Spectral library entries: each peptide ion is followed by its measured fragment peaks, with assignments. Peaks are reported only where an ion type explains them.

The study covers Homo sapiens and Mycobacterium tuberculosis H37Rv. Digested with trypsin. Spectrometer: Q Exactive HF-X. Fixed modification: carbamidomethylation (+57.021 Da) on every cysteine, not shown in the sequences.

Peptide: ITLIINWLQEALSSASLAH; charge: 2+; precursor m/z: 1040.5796
[101.0710,56] (immonium Q)
[110.0720,53] (immonium H)
[156.0770,50] (y(1))
[159.0920,57] (immonium W)
[197.1280,47] (b(2)-H2O)
[215.1390,40] (b(2))
[227.1140,30] (y(2))
[310.2120,100] (b(3)-H2O)
[328.2220,67] (b(3))
[413.3110,28] (a(4))
[441.3060,53] (b(4))
[585.2980,30] (y(6))
[672.3310,29] (y(7))
[1096.5280,33] (y(11)-NH3)
[1226.6379,40] (y(12))
[1526.7510,27] (y(14))
[1527.7660,28] (y(14) M+1)
ID confidence: 99%

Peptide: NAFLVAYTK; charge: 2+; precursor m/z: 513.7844
[120.0810,100] (immonium F)
[129.1020,67] (y(1)-H2O)
[130.0860,20] (y(1)-NH3)
[136.0750,36] (immonium Y)
[147.1130,35] (y(1))
[158.0920,66] (a(2))
[186.0870,28] (b(2))
[248.1600,22] (y(2))
[284.1960,11] (internal LVA)
[333.1550,20] (b(3))
[411.2230,25] (y(3))
[482.2600,29] (y(4))
[581.3290,27] (y(5))
[694.4140,25] (y(6))
[841.4790,29] (y(7))
ID confidence: 99%

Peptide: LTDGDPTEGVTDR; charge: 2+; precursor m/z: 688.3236
[102.0550,4] (immonium E)
[171.1130,3] (internal PT-CO)
[173.0550,3] (internal DG)
[173.1280,5] (internal VT-CO)
[175.1190,19] (y(1))
[187.1440,25] (a(2))
[197.1280,6] (b(2)-H2O)
[199.1080,4] (internal PT)
[201.1230,3] (internal VT)
[215.1390,21] (b(2))
[217.0820,7] (internal TD)
[240.1340,10] (internal GVT-H2O)
[258.1450,4] (internal GVT)
[274.1040,3] (internal TDG)
[288.0820,5] (internal DGD)
[290.1450,5] (y(2))
[312.1550,5] (b(3)-H2O)
[389.1300,12] (internal TDGD)
[391.1930,6] (y(3))
[437.7160,16] (y(8)++)
[484.2030,4] (b(5)-H2O)
[502.2140,9] (b(5))
[547.2830,17] (y(5))
[676.3270,8] (y(6))
[777.3740,8] (y(7))
[856.4160,5] (y(8)-H2O)
[874.4250,100] (y(8))
[989.4530,5] (y(9))
[1046.4730,12] (y(10))
[1161.5000,27] (y(11))
[1262.5500,5] (y(12))
ID confidence: 99%